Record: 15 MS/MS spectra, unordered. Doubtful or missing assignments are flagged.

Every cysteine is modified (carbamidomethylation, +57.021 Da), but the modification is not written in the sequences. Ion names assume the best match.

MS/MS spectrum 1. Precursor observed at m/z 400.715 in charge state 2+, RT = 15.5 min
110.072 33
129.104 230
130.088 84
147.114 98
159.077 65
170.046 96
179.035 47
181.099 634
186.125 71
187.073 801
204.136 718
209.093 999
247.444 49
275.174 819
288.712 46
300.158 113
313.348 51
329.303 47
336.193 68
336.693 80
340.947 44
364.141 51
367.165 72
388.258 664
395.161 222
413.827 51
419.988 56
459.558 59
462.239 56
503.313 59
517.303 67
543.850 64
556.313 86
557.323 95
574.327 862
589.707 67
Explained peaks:
147.114: y1
204.136: y2
275.174: y3
388.258: y4
517.303: y5
574.327: y6
336.193: y7^2
129.104: y1-H2O
130.088: y1-NH3
186.125: y2-H2O
556.313: y6-H2O
209.093: b2-H2O
395.161: b4-H2O
159.077: internal-GE-CO
187.073: internal-GE
300.158: internal-GEL
Top candidate: EPGELAGK
Assignment confidence: 99%
Also possible: -
Modified residues: none
Taxon: Homo sapiens

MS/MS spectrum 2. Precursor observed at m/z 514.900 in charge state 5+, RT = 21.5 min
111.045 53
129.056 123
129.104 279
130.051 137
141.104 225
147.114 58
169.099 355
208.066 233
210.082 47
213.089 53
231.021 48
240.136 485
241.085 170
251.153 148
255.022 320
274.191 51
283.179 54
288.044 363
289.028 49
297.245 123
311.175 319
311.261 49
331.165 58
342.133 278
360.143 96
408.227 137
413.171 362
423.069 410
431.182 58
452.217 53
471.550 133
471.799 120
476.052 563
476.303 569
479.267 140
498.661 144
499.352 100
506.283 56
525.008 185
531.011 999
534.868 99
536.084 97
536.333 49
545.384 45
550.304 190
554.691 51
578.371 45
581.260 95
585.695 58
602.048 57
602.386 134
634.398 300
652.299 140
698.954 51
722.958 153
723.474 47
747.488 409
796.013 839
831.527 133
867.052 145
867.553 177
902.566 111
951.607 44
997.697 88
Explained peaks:
147.114: y1
545.384: y5
997.697: y9
499.352: y9^2
534.868: y10^2
698.954: y13^2
747.488: y14^2
498.661: y14^3
796.013: y15^2
531.011: y15^3
831.527: y16^2
554.691: y16^3
867.052: y17^2
578.371: y17^3
902.566: y18^2
602.048: y18^3
634.398: y19^3
130.051: b1
360.143: b3
431.182: b4
129.104: y1-H2O
241.085: b2-H2O
342.133: b3-H2O
413.171: b4-H2O
581.260: b6-H2O
652.299: b7-H2O
141.104: internal-AP-CO
169.099: internal-AP
240.136: internal-APA
311.175: internal-APAA
408.227: internal-PAAPA
479.267: internal-PAAPAA
867.553: y17^2+i
Top candidate: (ac)-SETAPAAPAAAPPAEKAPVKKKAAKK
Assignment confidence: 99%
Also possible: -
Modified residues: acetylation on the N-terminus
Taxon: Homo sapiens

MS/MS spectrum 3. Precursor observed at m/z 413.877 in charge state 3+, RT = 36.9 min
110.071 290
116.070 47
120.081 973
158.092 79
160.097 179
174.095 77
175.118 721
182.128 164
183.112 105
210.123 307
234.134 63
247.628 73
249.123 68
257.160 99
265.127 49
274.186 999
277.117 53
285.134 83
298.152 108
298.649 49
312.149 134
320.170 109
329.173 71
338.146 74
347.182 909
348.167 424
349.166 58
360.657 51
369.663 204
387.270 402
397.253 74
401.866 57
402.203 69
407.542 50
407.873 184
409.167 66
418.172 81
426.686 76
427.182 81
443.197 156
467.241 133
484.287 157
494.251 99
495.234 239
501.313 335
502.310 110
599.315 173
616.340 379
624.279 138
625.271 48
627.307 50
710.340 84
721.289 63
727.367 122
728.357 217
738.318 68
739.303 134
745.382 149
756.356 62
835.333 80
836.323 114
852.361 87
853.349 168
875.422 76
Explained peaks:
175.118: y1
274.186: y2
387.270: y3
501.313: y4
616.340: y5
745.382: y6
298.152: y7^3
348.167: b3
495.234: b4
624.279: b5
739.303: b6
853.349: b7
158.092: y1-NH3
257.160: y2-NH3
484.287: y4-NH3
599.315: y5-NH3
727.367: y6-H2O
728.357: y6-NH3
875.422: y7-NH3
721.289: b6-H2O
835.333: b7-H2O
836.323: b7-NH3
418.172: b7-H2O^2
183.112: a2
320.170: a3
467.241: a4
407.873: precursor-H2O^3
249.123: internal-FE-CO
277.117: internal-FE
285.134: internal-HF
110.071: immonium H
120.081: immonium F
Top candidate: (pyro)-QVHFEDNLVR
Assignment confidence: 90%
Also possible: -
Modified residues: cyclisation to pyroglutamate on the N-terminus
Taxon: Homo sapiens

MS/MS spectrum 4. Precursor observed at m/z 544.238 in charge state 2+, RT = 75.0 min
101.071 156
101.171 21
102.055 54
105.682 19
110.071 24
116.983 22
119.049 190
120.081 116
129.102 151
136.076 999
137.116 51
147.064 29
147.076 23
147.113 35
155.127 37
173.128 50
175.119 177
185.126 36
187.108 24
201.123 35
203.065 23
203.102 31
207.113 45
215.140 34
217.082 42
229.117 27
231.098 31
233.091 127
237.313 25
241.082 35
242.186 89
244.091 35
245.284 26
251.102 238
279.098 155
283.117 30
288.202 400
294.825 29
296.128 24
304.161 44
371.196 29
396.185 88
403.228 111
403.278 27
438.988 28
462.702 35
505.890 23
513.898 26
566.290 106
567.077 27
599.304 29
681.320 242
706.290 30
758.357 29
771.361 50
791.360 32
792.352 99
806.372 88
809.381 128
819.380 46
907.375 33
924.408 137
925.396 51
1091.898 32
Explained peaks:
175.119: y1
288.202: y2
403.228: y3
566.290: y4
681.320: y5
809.381: y6
924.408: y7
462.702: y7^2
279.098: b2
791.360: y6-H2O
792.352: y6-NH3
396.185: y6-H2O^2
907.375: y7-NH3
251.102: a2
201.123: internal-DI-CO
229.117: internal-DI
244.091: internal-DQ
101.071: immonium Q
136.076: immonium Y
Top candidate: YDQN(deam)YDIR
Assignment confidence: 99%
Also possible: -
Modified residues: deamidation on N4

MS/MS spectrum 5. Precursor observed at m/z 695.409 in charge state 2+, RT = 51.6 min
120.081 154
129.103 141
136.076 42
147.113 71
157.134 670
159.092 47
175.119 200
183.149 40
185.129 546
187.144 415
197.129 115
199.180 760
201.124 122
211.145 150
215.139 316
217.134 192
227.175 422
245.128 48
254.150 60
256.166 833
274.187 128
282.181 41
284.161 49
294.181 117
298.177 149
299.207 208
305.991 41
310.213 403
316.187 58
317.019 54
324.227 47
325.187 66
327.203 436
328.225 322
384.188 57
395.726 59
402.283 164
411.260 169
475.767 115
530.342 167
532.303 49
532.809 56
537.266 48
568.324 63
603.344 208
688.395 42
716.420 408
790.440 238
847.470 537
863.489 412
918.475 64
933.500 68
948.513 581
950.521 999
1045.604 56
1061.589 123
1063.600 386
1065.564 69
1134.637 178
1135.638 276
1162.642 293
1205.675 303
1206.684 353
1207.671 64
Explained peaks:
175.119: y1
274.187: y2
402.283: y3
530.342: y4
716.420: y5
863.489: y6
950.521: y7
475.767: y7^2
1063.600: y8
532.303: y8^2
1134.637: y9
1205.675: y10
603.344: y10^2
185.129: b2
256.166: b3
327.203: b4
933.500: y7-NH3
1045.604: y8-H2O
157.134: a2
299.207: a4
201.124: internal-LS
120.081: immonium F
159.092: immonium W
532.809: y8^2+i
1206.684: y10+i
Top candidate: AIAALSFWQKVR
Assignment confidence: 90%
Also possible: -
Modified residues: none
Taxon: Homo sapiens

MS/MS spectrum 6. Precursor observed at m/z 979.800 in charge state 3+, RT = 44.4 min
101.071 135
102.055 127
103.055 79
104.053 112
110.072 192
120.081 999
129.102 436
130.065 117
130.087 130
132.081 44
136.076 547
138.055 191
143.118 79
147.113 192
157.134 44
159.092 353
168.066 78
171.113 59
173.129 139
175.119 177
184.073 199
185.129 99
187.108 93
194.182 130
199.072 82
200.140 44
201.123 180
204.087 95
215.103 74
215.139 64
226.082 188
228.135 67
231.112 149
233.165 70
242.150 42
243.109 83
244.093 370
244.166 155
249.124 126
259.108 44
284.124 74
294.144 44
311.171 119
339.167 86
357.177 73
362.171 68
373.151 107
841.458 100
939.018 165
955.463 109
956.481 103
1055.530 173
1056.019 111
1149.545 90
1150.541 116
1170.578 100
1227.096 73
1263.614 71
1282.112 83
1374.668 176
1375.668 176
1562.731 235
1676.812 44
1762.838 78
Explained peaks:
175.119: y1
841.458: y6
956.481: y7
1170.578: y9
1374.668: y11
1562.731: y13
1762.838: y15
955.463: y16^2
1227.096: y21^2
244.093: b2
357.177: b3
1375.668: b12
200.140: y3-NH3^2
1282.112: y22-H2O^2
226.082: b2-H2O
339.167: b3-H2O
102.055: a1
143.118: internal-LG-CO
171.113: internal-LG
173.129: internal-IS-CO
187.108: internal-DV-CO
201.123: internal-IS
215.103: internal-DV
228.135: internal-NI
242.150: internal-IQ
362.171: internal-FDV
101.071: immonium Q
104.053: immonium M
120.081: immonium F
136.076: immonium Y
Top candidate: ENIQDN(deam)ISLFSLGMGFDVDYDFLKR
Assignment confidence: 90%
Also possible: ENIQ(deam)DNISLFSLGMGFDVDYDFLKR (5%)
The fragments leave the site open.
Modified residues: deamidation on N6
Taxon: Homo sapiens

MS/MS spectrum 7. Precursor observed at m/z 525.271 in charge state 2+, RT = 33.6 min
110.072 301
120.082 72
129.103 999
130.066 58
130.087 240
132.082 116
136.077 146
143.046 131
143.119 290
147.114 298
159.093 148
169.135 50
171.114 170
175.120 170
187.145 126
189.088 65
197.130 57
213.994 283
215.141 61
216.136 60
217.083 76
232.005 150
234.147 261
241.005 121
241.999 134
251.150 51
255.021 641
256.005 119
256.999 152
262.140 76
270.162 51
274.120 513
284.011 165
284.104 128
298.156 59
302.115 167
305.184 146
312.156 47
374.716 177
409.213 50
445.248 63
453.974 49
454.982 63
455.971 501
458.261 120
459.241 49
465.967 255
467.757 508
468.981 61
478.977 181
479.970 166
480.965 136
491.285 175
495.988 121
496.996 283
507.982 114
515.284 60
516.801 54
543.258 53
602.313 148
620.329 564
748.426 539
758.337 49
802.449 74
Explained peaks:
147.114: y1
234.147: y2
305.184: y3
491.285: y5
620.329: y6
748.426: y7
374.716: y7^2
467.757: y8^2
302.115: b2
129.103: y1-H2O
130.087: y1-NH3
216.136: y2-H2O
602.313: y6-H2O
459.241: y8-NH3^2
284.104: b2-H2O
274.120: a2
159.093: immonium W
Top candidate: DWKESVASK
Assignment confidence: 99%
Also possible: -
Modified residues: none
Taxon: Homo sapiens

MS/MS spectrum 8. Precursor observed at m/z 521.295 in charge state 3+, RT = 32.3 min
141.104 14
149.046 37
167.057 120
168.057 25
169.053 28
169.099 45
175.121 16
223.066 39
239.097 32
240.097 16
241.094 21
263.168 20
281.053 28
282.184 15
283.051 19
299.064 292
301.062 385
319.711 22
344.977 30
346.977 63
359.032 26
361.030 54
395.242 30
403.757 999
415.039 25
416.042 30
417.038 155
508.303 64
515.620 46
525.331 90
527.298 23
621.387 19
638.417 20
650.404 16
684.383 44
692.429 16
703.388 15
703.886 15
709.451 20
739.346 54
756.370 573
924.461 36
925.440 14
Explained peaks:
175.121: y1
525.331: y4
263.168: y4^2
638.417: y5
319.711: y5^2
709.451: y6
403.757: y7^2
703.388: y14^2
527.298: b5
756.370: b8
924.461: b10
508.303: y4-NH3
621.387: y5-NH3
692.429: y6-NH3
395.242: y7-NH3^2
739.346: b8-NH3
515.620: precursor-NH3^3
141.104: internal-PA-CO
169.099: internal-PA
282.184: internal-PAL
703.886: y14^2+i
Top candidate: RLAGEGGDPALPRPR
Assignment confidence: 99%
Also possible: -
Modified residues: none
Taxon: Homo sapiens

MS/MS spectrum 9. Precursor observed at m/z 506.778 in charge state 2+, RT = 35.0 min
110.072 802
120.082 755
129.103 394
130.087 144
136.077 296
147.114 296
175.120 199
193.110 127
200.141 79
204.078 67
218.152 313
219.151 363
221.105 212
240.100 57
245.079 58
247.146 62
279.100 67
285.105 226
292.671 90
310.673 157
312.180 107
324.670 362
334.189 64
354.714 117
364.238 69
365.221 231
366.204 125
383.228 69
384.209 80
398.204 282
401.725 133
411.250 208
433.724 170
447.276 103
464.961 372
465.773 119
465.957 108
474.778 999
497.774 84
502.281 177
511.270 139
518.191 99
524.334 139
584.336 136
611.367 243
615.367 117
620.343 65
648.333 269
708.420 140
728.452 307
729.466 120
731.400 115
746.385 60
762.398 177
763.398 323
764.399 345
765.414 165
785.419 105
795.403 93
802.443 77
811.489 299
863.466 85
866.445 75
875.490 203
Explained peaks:
147.114: y1
218.152: y2
365.221: y3
502.281: y4
615.367: y5
728.452: y6
875.490: y7
285.105: b2
511.270: b4
648.333: b5
324.670: b5^2
795.403: b6
398.204: b6^2
866.445: b7
433.724: b7^2
129.103: y1-H2O
130.087: y1-NH3
200.141: y2-H2O
811.489: y7-CH4SO
221.105: b2-CH4SO
334.189: b3-CH4SO
447.276: b4-CH4SO
584.336: b5-CH4SO
731.400: b6-CH4SO
802.443: b7-CH4SO
620.343: a5
474.778: precursor-CH4SO^2
497.774: precursor-H2O^2
364.238: internal-ILH
110.072: immonium H
120.082: immonium F
Top candidate: HM(ox)ILHFAK
Assignment confidence: 99%
Also possible: -
Modified residues: oxidation on M2
Taxon: Homo sapiens

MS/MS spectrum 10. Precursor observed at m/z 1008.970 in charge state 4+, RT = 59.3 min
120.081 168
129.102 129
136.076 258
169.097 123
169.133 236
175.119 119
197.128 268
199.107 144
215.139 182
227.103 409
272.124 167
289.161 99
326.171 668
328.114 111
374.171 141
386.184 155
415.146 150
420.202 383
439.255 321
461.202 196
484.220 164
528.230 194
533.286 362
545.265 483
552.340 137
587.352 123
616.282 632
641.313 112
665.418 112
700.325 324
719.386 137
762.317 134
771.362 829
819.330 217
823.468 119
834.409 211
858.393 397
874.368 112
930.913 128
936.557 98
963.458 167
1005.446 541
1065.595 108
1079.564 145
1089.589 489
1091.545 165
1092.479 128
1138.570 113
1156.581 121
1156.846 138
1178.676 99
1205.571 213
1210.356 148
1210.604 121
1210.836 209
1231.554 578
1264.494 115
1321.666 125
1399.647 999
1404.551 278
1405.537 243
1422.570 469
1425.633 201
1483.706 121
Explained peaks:
175.119: y1
545.265: y5
771.362: y7
386.184: y7^2
858.393: y8
1231.554: y11
616.282: y11^2
1399.647: y13
700.325: y13^2
326.171: internal-PVE
374.171: internal-PEF
439.255: internal-PVEL
461.202: internal-PEFS
552.340: internal-PVELI
665.418: internal-PVELIL
120.081: immonium F
Top candidate: (ac)-LHDNQNGWSGDSAPVELILSDETLPAPEFSPEPESGR
Assignment confidence: 60%
Also possible: another sequence or form (40%)

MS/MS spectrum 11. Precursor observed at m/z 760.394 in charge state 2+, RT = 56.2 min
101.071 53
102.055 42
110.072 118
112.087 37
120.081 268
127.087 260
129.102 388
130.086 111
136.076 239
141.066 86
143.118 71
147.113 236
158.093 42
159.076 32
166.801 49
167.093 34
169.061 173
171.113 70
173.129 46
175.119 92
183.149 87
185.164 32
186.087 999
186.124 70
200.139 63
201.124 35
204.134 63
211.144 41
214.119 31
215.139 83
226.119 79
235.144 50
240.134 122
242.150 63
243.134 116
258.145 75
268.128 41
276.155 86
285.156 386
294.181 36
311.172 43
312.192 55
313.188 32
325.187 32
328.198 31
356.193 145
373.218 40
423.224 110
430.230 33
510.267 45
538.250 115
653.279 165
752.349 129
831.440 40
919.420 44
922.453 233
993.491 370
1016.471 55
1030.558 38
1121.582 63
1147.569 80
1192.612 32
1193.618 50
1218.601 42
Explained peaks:
147.113: y1
276.155: y2
423.224: y3
538.250: y4
653.279: y5
752.349: y6
922.453: y8
993.491: y9
186.087: b2
285.156: b3
356.193: b4
129.102: y1-H2O
130.086: y1-NH3
258.145: y2-H2O
1147.569: y10-NH3
1218.601: y11-NH3
169.061: b2-NH3
268.128: b3-NH3
510.267: b5-NH3
158.093: a2
328.198: a4
143.118: internal-VA-CO
171.113: internal-VA
186.124: internal-NV-CO
214.119: internal-NV
242.150: internal-AGL
102.055: immonium E
120.081: immonium F
Top candidate: ANVAK(carb)AGLVDDFEK
Assignment confidence: 99%
Also possible: -
Modified residues: carbamylation on K5
Taxon: Homo sapiens

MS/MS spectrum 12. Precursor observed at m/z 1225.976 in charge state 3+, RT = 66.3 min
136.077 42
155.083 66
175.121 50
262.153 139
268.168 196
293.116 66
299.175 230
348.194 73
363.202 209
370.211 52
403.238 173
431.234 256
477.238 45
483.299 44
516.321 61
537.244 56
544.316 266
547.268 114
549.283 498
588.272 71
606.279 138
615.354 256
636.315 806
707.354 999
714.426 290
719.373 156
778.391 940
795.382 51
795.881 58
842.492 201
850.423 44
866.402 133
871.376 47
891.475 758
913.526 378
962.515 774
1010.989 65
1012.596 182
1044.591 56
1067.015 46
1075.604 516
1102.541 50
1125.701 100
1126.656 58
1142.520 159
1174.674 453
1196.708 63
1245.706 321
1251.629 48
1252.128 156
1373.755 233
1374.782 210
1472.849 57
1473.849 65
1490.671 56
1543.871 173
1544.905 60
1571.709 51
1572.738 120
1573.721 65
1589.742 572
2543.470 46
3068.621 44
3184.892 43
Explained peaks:
175.121: y1
262.153: y2
363.202: y3
549.283: y4
636.315: y5
707.354: y6
778.391: y7
891.475: y8
962.515: y9
1075.604: y10
1174.674: y11
1245.706: y12
1373.755: y13
1472.849: y14
1543.871: y15
293.116: b2
477.238: b4
606.279: b5
719.373: b6
866.402: b7
1142.520: b9
1490.671: b12
1589.742: b13
588.272: b5-H2O
1571.709: b13-H2O
155.083: internal-PG
268.168: internal-PGL
299.175: internal-AVQ
348.194: internal-YLA
370.211: internal-AVQA
431.234: internal-PGLY
537.244: internal-EIM(ox)F
544.316: internal-PGLYI
615.354: internal-PGLYIA
136.077: immonium Y
1473.849: y14+i
Top candidate: EYLAEIM(ox)FESFNVPGLYIAVQAVLALAASWTSR
Assignment confidence: 99%
Also possible: -
Modified residues: oxidation on M7
Taxon: Homo sapiens

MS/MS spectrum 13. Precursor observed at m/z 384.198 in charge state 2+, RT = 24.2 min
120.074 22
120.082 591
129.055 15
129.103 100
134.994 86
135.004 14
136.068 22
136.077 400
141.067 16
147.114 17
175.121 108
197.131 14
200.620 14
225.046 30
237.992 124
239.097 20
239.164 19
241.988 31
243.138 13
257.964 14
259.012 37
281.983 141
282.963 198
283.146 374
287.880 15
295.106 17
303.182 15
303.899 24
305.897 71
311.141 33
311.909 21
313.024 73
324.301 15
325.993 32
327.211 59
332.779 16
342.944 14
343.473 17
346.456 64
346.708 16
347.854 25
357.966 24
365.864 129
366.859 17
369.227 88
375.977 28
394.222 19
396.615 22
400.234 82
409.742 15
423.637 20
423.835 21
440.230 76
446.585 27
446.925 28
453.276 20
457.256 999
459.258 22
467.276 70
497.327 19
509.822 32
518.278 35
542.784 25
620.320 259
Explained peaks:
175.121: y1
303.182: y2
400.234: y3
457.256: y4
620.320: y5
311.141: b2
440.230: y4-NH3
283.146: a2
120.082: immonium F
136.077: immonium Y
Top candidate: FYGPQR
Assignment confidence: 98%
Also possible: -
Modified residues: none

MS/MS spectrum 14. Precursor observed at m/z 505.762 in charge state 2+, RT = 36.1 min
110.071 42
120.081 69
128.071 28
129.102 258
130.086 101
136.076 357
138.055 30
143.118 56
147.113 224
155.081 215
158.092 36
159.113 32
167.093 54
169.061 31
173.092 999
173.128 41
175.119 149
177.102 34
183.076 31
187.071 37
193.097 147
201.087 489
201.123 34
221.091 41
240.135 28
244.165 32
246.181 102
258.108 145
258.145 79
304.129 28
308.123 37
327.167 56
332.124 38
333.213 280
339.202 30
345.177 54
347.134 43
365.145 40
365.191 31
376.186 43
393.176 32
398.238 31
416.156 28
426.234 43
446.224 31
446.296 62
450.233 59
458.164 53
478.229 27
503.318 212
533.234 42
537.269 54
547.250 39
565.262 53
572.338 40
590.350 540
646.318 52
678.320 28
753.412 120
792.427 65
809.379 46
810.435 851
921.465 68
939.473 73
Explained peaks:
147.113: y1
246.181: y2
333.213: y3
446.296: y4
503.318: y5
590.350: y6
753.412: y7
810.435: y8
939.473: y9
201.087: b2
258.108: b3
129.102: y1-H2O
130.086: y1-NH3
572.338: y6-H2O
792.427: y8-H2O
921.465: y9-H2O
183.076: b2-H2O
173.092: a2
173.128: internal-LS-CO
187.071: internal-Q(deam)G
193.097: internal-GY-CO
201.123: internal-LS
221.091: internal-GY
240.135: internal-SGL-H2O
258.145: internal-SGL
308.123: internal-GYS
345.177: internal-SGLS
365.145: internal-GYSG
136.076: immonium Y
Top candidate: AQ(deam)GYSGLSVK
Assignment confidence: 99%
Also possible: -
Modified residues: deamidation on Q2
Taxon: Homo sapiens

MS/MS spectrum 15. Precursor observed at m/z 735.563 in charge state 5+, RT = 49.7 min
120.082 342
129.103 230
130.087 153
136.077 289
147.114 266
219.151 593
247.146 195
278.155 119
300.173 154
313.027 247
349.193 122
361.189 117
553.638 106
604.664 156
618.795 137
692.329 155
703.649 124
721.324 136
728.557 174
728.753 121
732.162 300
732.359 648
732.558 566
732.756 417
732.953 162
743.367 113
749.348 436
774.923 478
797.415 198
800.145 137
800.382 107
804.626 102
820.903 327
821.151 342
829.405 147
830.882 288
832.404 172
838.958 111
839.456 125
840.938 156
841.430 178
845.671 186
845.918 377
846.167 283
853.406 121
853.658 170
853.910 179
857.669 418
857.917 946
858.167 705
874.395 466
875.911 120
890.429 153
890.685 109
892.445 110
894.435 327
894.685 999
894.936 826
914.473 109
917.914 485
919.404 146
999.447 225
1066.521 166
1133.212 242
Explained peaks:
147.114: y1
278.155: y2
349.193: y3
721.324: y6
618.795: y10^2
692.329: y11^2
749.348: y12^2
830.882: y13^2
874.395: y14^2
917.914: y15^2
999.447: y16^2
247.146: b2
361.189: b3
774.923: b13^2
838.958: b14^2
914.473: b22^3
129.103: y1-H2O
130.087: y1-NH3
219.151: a2
732.162: precursor-NH3^5
120.082: immonium F
136.077: immonium Y
732.359: precursor-NH3^5+i
732.558: precursor-NH3^5+2i
732.756: precursor-NH3^5+3i
839.456: b14^2+i
Top candidate: VFNVGEYRREAVKQYSSYNFFRPDNEEAMK
Assignment confidence: 99%
Also possible: -
Modified residues: none
Taxon: Homo sapiens

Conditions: The sample is from Homo sapiens. The peptides result from digestion with trypsin. Fragmentation by HCD.